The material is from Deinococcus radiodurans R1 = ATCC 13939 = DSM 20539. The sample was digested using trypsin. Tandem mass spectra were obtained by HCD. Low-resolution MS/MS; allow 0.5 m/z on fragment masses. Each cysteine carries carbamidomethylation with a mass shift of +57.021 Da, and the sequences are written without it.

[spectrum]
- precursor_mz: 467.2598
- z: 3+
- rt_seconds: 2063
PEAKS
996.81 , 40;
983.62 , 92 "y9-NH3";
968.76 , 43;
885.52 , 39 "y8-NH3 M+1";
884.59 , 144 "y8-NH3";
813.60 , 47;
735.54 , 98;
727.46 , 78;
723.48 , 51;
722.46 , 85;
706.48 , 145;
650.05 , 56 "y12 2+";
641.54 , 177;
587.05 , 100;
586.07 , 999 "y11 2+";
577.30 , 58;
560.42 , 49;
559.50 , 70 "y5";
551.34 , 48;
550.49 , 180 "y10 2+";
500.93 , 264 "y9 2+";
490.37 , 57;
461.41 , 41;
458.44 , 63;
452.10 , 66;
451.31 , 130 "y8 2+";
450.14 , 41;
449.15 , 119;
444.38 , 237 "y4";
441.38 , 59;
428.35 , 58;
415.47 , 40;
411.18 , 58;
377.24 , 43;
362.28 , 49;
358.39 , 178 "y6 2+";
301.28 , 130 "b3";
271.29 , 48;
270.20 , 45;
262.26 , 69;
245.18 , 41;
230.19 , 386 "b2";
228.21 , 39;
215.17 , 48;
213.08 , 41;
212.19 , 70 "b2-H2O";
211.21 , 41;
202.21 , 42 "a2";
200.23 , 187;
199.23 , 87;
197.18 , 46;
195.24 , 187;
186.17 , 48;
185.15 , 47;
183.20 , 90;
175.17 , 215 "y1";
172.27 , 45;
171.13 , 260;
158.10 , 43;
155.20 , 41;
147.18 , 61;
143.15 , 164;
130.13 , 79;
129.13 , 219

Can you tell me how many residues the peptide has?
Peptide length = 13 residues.

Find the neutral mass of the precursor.
Result 1398.758 Da; calc: (m/z − 1.00728) × 3.

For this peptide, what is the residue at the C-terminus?
The residue is arginine (R).

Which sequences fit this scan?
TQAVVADRDGVIR [very strong]